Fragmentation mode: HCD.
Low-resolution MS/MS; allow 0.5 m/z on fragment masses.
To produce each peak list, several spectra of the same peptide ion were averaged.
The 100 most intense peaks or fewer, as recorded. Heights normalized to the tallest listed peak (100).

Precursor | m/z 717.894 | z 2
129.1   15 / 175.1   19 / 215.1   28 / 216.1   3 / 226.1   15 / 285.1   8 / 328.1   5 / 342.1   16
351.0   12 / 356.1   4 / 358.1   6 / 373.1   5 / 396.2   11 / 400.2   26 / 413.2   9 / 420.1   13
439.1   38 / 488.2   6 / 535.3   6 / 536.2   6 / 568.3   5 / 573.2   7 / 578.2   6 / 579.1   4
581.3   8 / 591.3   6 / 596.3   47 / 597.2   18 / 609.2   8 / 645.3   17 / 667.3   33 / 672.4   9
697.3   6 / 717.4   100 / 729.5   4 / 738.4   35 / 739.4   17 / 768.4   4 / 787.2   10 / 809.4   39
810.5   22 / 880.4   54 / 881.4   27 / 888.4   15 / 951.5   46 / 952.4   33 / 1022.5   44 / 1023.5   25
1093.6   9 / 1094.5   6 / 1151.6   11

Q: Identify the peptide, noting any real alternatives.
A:
1. VANGAAAAAAAPVPGAR	0.99

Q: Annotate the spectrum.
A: 175.1 y1; 400.2 y4; 596.3 y6; 667.3 y7; 738.4 y8; 809.4 y9; 880.4 y10; 951.5 y11; 1022.5 y12; 1093.6 y13; 285.1 b3; 342.1 b4; 413.2 b5; 697.3 b9; 768.4 b10; 578.2 y6-H2O; 396.2 b5-NH3; 609.2 b8-NH3; 597.2 y6 iso1; 739.4 y8 iso1; 810.5 y9 iso1; 881.4 y10 iso1; 952.4 y11 iso1; 1023.5 y12 iso1; 1094.5 y13 iso1